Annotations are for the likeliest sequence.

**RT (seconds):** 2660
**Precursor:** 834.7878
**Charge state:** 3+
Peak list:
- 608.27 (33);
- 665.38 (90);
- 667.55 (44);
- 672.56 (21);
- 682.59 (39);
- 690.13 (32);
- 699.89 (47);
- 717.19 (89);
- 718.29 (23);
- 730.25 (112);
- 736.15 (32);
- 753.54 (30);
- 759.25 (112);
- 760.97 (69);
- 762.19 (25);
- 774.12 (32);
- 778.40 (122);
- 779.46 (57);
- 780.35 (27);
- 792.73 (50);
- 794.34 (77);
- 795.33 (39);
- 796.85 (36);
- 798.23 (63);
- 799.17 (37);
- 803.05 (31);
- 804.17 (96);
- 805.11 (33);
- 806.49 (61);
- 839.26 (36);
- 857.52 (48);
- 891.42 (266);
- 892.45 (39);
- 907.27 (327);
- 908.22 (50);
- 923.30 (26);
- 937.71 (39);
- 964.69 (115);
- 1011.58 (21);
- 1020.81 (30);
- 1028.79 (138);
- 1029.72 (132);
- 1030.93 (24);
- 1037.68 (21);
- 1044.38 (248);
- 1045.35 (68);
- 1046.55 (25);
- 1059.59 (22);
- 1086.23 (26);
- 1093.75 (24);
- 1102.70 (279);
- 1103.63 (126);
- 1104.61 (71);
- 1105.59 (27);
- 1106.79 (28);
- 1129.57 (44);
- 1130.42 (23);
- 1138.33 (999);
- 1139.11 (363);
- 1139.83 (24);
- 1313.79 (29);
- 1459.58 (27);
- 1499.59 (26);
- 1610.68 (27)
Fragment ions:
y_6: 608.27
y_7: 665.38
y_8: 778.40
y_9: 891.42
y_14++: 730.25
y_16++: 857.52
y_17++: 907.27
y_18++: 964.69
y_19++: 1028.79
y_20++: 1102.70
y_21++: 1138.33
y_21+++: 759.25
b_9: 1044.38
b_12++: 699.89
b_14++: 806.49
y_9 M+1: 892.45
b_9 M+1: 1045.35
Sequence: [Carbamidomethyl]-GIAFEDVRVPKENVLIGEGAGFK 65%
Measured neutral mass: 2501.342 Da

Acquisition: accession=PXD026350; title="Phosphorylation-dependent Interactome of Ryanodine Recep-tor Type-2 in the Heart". Sample: Mus musculus. Digestion enzyme: trypsin. Spectra were acquired by CID fragmentation; the instrument was LTQ Orbitrap Discovery. Fragment tolerance: 0.5 m/z.